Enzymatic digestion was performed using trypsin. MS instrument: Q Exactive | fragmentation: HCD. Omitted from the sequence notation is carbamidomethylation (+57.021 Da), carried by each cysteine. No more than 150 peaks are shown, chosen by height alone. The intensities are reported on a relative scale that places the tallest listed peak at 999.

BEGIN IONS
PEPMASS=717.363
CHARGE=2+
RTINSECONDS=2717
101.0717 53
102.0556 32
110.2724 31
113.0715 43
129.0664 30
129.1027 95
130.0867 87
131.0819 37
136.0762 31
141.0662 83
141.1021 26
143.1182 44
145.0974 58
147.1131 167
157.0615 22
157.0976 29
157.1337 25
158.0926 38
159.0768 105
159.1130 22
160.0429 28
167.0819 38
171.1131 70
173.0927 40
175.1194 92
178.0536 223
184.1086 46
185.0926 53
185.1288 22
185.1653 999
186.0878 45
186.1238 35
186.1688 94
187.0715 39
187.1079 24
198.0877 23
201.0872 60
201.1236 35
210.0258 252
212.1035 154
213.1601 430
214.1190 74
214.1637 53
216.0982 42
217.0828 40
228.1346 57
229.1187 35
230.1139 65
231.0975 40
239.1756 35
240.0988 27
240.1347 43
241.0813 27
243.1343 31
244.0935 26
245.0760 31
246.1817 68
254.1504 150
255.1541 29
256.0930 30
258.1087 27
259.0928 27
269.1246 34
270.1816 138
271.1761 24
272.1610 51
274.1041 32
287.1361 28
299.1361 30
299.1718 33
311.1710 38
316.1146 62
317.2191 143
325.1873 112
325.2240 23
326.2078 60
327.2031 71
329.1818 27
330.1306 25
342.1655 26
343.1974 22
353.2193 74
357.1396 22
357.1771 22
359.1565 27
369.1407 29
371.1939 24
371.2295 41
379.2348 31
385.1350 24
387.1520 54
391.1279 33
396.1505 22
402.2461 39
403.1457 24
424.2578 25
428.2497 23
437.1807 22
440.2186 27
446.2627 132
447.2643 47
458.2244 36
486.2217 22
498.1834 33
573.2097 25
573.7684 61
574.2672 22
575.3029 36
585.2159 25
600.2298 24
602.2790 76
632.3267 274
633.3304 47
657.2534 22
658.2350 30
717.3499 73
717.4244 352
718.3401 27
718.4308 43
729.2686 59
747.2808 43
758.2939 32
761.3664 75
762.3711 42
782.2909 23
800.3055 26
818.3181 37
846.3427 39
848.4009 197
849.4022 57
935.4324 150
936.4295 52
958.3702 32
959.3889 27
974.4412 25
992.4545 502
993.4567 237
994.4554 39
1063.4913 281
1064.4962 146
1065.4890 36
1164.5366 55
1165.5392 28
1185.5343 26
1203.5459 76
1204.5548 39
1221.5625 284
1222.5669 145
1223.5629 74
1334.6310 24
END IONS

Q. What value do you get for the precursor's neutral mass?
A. First m/z − 1.00728, then × 2: 1432.711 Da.

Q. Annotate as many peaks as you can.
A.
m/z 147.1131: y1 +K
m/z 246.1817: y2 +V
m/z 317.2191: y3 +A
m/z 935.4324: y9
m/z 992.4545: y10 +G
m/z 1063.4913: y11 +A
m/z 1164.5366: y12 +T
m/z 1221.5625: y13 +G
m/z 213.1601: b2 +VI
m/z 270.1816: b3 +G
m/z 371.2295: b4 +T
m/z 129.1027: y1-H2O
m/z 130.0867: y1-NH3
m/z 974.4412: y10-H2O
m/z 573.7684: y12-H2O^2
m/z 1203.5459: y13-H2O
m/z 602.2790: y13-H2O^2
m/z 353.2193: b4-H2O
m/z 424.2578: b5-H2O
m/z 185.1653: a2
m/z 101.0717: internal-AG-CO
m/z 129.0664: internal-AG
m/z 131.0819: internal-GT-CO
m/z 141.0662: internal-GT-H2O
m/z 143.1182: internal-IG-CO
m/z 145.0974: internal-TA-CO
m/z 159.0768: internal-GT
m/z 171.1131: internal-IG
m/z 173.0927: internal-TA
m/z 187.0715: internal-EG
m/z 212.1035: internal-GTA-H2O
m/z 217.0828: internal-SE
m/z 230.1139: internal-GTA
m/z 245.0760: internal-EN(+0.98)
m/z 254.1504: internal-IGT-H2O
m/z 256.0930: internal-SEG-H2O
m/z 272.1610: internal-IGT
m/z 274.1041: internal-SEG
m/z 287.1361: internal-GTAG
m/z 316.1146: internal-EGE
m/z 343.1974: internal-IGTA
m/z 403.1457: internal-SEGE
m/z 102.0556: imm(E)
m/z 186.1688: a2 iso1
m/z 214.1637: b2 iso1
m/z 255.1541: internal-IGT-H2O iso1
m/z 574.2672: y12-H2O^2 iso1
m/z 936.4295: y9 iso1
m/z 993.4567: y10 iso1
m/z 994.4554: y10 iso2
m/z 1064.4962: y11 iso1
m/z 1165.5392: y12 iso1
m/z 1204.5548: y13-H2O iso1
m/z 1222.5669: y13 iso1
m/z 1223.5629: y13 iso2

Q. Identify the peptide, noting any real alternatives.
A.
1. VIGTAGTSEGEN(+0.98)AVK (95%)

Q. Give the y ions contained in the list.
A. y1, y2, y3, y9, y10, y11, y12 and y13.

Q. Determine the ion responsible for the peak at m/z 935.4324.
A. The m/z 935.4324 peak is y9, meaning the last 9 residues (TSEGENAVK), charge 1+.

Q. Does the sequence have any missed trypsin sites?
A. No.

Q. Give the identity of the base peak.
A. It is a2 at m/z 185.1653: the first 2 residues (VI), charge 1+, minus CO.